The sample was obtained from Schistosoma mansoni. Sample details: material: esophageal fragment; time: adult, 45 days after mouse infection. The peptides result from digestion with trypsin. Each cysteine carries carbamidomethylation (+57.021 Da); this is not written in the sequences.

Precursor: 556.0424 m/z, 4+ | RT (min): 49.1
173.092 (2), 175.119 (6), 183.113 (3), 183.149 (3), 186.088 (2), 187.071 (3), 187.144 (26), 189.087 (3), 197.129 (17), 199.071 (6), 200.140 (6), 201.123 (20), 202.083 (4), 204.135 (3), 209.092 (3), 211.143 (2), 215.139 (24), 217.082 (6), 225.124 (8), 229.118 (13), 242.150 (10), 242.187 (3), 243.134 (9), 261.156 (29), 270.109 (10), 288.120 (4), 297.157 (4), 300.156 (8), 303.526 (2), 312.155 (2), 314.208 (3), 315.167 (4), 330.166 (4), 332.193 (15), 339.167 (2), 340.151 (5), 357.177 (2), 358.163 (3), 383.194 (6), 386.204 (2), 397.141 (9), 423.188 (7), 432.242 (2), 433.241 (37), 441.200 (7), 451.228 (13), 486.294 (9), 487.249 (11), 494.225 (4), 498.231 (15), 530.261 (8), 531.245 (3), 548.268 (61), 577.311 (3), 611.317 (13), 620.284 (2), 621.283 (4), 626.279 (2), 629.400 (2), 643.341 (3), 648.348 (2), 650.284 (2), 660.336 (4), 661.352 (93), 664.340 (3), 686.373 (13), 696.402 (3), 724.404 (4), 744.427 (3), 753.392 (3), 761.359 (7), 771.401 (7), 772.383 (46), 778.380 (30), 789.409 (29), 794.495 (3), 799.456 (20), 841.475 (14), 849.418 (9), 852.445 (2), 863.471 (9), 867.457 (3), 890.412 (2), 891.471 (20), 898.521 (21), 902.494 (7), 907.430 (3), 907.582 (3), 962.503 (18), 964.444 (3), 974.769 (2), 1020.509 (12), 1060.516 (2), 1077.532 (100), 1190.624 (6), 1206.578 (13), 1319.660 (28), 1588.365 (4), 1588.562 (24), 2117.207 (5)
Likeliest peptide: KRYESNIADLEIQLDTANK
Posterior probability: 0.99
Close rivals: n/a
Molecular formula: C95H157N27O34 | Matched intensity: 67% | Bonds covered: 14 of 18 | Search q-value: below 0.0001 | Measured neutral mass: 2220.140 Da
Identified fragments: 173.09 internal-TA; 186.09 internal-AN; 187.07 internal-AD; 189.09 internal-ES-CO; 199.07 internal-ES-H2O; 201.12 internal-DL-CO; 202.08 internal-SN; 215.14 internal-LE-CO; 217.08 internal-ES; 225.12 internal-LE-H2O; 229.12 internal-DL; 242.15 internal-IQ; 243.13 internal-LE; 261.16 y2; 270.11 internal-DTA-H2O; 288.12 internal-DTA; 300.16 internal-IAD; 312.16 internal-LDT-H2O; 315.17 y3-NH3; 330.17 internal-LDT; 332.19 y3; 340.15 internal-DLE-H2O; 357.18 internal-QLD; 358.16 internal-DLE; 386.20 y7-H2O^2+; 433.24 y4; 530.26 y5-H2O; 531.25 y5-NH3; 548.27 y5; 577.31 b4; 643.34 y6-H2O; 660.34 b11^2+; 661.35 y6; 664.34 b5; 761.36 b6-NH3; 771.40 y7-H2O; 772.38 y7-NH3; 778.38 b6; 789.41 y7; 863.47 a7; 891.47 b7; 902.49 y8; 962.50 b8; 1060.52 b9-NH3; 1077.53 b9; 1190.62 b10; 1319.66 b11